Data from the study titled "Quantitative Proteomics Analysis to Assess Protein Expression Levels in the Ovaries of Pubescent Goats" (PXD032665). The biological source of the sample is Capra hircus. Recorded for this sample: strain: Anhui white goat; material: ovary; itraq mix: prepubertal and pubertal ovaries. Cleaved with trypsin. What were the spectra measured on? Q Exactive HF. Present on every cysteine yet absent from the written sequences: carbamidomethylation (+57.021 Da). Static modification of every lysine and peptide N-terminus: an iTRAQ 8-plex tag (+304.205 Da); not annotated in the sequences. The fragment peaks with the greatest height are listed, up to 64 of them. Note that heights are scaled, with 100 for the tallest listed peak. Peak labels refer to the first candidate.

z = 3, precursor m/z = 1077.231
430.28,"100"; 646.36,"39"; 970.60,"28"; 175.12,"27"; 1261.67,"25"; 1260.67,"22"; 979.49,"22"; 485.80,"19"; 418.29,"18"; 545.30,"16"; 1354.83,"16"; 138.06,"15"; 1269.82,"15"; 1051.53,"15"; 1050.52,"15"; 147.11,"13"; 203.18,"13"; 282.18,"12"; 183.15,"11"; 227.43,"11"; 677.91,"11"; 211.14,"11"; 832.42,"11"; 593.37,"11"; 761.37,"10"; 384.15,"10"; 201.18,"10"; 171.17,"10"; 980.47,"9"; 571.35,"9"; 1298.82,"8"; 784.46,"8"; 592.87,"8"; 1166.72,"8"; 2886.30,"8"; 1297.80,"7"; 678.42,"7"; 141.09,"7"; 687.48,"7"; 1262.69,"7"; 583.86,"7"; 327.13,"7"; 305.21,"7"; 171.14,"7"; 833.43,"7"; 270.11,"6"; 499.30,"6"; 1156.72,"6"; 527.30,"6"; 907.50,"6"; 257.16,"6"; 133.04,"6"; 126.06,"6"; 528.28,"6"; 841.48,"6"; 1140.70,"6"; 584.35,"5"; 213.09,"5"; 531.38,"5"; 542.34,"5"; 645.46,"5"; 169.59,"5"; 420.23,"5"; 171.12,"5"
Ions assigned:
* 175.12 = y1 +R
* 430.28 = y4 +GVV
* 545.30 = y5 +D
* 646.36 = y6 +T
* 761.37 = y7 +D
* 832.42 = y8 +A
* 979.49 = y9 +F
* 1050.52 = y10 +A
* 1260.67 = y12 +PL
* 418.29 = b1 +L
* 531.38 = b2 +I
* 687.48 = b3 +R
* 970.60 = b6 +PAD
* 485.80 = b6^2+
* 542.34 = b7^2+ +L
* 592.87 = b8^2+ +T
* 1297.80 = b9 +L
* 1354.83 = b10 +G
* 677.91 = b10^2+
* 257.16 = y2-17
* 527.30 = y5-18
* 528.28 = y5-17
* 1166.72 = b8-18
* 583.86 = b8-18^2+
* 584.35 = b8-17^2+
* 1269.82 = a9
* 183.15 = int. PL-28
* 211.14 = int. PL
* 213.09 = int. PD
* 270.11 = int. GPD
* 282.18 = int. PLA
* 327.13 = int. PDN
* 384.15 = int. GPDN
* 133.04 = immonium C(cam)
* 305.21 = cleaved tag
* 593.37 = b8^2+ M+1
* 1051.53 = y10 M+1
* 1261.67 = y12 M+1
Match: LIRPADLTLGPDNCEPLAFADTDGVVR
Confidence: 0.99
Molecular formula: C134[13C]7H229N38[15N]O45S
Organism: Capra hircus
Neutral mass: 3228.671 Da
Order not fixed by the main ion series: P4-D6, P11-E15, P16-L17, G24-V26